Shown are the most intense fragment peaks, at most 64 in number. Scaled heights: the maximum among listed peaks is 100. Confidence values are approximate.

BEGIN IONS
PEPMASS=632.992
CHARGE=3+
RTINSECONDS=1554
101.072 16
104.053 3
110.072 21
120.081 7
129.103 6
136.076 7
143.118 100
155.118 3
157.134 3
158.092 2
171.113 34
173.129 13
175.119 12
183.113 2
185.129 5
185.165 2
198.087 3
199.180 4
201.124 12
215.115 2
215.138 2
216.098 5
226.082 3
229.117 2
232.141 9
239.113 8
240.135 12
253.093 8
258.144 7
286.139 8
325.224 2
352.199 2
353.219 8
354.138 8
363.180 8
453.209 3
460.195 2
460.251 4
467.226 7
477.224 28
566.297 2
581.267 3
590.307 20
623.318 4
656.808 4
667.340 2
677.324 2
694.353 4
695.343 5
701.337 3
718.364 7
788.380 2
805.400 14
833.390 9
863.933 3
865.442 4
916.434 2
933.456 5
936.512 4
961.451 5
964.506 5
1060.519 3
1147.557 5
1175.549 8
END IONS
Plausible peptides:
- GLSILT[+27.9949]HDVQSQLNMGR [25%]
- GLSILTHDVQS[+27.9949]QLNMGR [15%]
- something else [60%]
The peaks do not settle the modification site.
Precursor neutral mass: 1895.954 Da
Peak assignments (top candidate): 101.07 -> imm. Q; 104.05 -> imm. M; 110.07 -> imm. H; 143.12 -> a2; 158.09 -> y1-NH3; 171.11 -> b2; 173.13 -> int. LS-CO; 175.12 -> y1; 183.11 -> int. LS-H2O; 198.09 -> int. QS-H2O; 201.12 -> int. LS; 215.12 -> y2-NH3; 216.10 -> int. QS; 232.14 -> y2; 239.11 -> y4++; 240.14 -> b3-H2O; 253.09 -> int. HD; 258.14 -> b3; 353.22 -> b4-H2O; 363.18 -> y3; 460.20 -> y4-NH3; 467.23 -> y8++; 477.22 -> y4; 590.31 -> y5; 701.34 -> y6-NH3; 718.36 -> y6; 788.38 -> y7-NH3; 805.40 -> y7; 863.93 -> y15++; 865.44 -> b8; 916.43 -> y8-NH3; 933.46 -> y8; 936.51 -> a9; 964.51 -> b9; 1147.56 -> y10

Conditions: Biological source: Homo sapiens. The sample: strain: HEK293T; material: cell lysate; genotype: transient expression of GFP-TLNRD1; treatment: GFP-TLNRD1 bait; medium: DMEM with 10% fetal bovine serum; extract: GFP-Trap pulldown. Protein digestion was performed with trypsin. Fragmentation: HCD; instrument: Orbitrap Fusion Lumos.